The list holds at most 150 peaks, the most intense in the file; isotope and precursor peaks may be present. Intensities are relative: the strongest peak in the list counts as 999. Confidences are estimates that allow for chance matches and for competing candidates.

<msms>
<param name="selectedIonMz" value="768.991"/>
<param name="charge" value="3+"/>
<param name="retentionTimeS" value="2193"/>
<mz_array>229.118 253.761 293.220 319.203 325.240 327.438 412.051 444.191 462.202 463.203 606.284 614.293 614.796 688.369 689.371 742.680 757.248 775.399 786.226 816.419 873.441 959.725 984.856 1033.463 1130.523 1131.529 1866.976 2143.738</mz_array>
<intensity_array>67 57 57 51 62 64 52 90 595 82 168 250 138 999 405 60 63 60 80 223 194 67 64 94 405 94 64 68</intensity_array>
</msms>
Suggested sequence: DSDKEDEDSGPPC(cam)GPISTNER
Confidence: 90%
Not ruled out: n/a
Modified residues: carbamidomethylation on C13 | Formula: C90H141N27O42S | Calculated monoisotopic mass: 2303.9448 Da | Explained intensity: 34% | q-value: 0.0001 | Neutral mass: 2303.951 Da
Ions assigned:
mz,ion
606.284,y5
816.419,y7
873.441,y8
1033.463,y9
1130.523,y10
614.293,y11 2+
614.796,y11 2+ 13C
1131.529,y10 13C

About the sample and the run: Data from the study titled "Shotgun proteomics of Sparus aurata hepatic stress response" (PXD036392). Material from Sparus aurata was analysed. Experimental condition: material: liver; trial: overcrowding; time: 54 days. Digestion protease: trypsin. The mass spectrometer used for acquisition was Q Exactive.